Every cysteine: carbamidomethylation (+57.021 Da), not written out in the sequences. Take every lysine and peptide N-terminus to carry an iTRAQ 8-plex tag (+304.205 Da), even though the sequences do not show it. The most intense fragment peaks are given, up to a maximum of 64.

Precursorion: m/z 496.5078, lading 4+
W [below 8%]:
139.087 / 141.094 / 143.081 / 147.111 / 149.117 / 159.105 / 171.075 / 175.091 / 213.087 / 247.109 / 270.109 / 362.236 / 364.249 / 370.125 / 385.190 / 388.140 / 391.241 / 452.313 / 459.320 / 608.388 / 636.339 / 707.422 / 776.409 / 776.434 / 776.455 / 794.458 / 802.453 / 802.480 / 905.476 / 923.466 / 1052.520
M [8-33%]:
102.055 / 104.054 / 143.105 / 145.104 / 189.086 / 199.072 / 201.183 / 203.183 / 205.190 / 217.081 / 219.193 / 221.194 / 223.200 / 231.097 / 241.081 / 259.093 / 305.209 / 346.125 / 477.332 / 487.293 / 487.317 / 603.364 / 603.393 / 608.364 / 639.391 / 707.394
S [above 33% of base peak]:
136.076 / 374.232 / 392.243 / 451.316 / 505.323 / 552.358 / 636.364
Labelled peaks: 451.316 (y1 +K), 552.358 (y2 +T), 639.391 (y3 +S), 802.453 (y4 +Y), 392.243 (b1 +S), 505.323 (b2 +L), 636.364 (b3 +M), 707.394 (b4 +A), 923.466 (b6 +SE), 1052.520 (b7 +E), 487.317 (b2-H2O), 776.434 (b5-H2O), 905.476 (b6-H2O), 364.249 (a1), 477.332 (a2), 608.364 (a3), 171.075 (internal ST-H2O), 189.086 (internal ST), 217.081 (internal SE), 102.055 (E immonium), 104.054 (M immonium), 136.076 (Y immonium), 305.209 (intact tag)
Match: SLMASEEEYSTK
Chance of being right: 99%
Formula: C71[13C]14H139N19[15N]2O30S
Calculated mass: 1982.0128 Da
Error: -5.4 ppm
Intensity explained: 58%
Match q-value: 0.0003
Source protein: Tropomyosin 2 (TPM2, A0ABI7X2V9)
Location: 206-217
Taxon: Felis catus
Neutral mass: 1982.002 Da
Residues whose order the peaks leave open: S5-E6

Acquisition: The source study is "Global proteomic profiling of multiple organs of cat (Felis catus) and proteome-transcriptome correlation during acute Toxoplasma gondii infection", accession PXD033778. The sample under study is from Felis catus. Cats were orally infected with Toxoplasma gondii PRU cysts or given PBS, and six organs were harvested on day 7 post-infection. iTRAQ 8-plex proteomics compared infected and control cats in each organ. Sample details: time: 7 days post-infection. The digestion used trypsin. The spectra were recorded on TripleTOF 5600.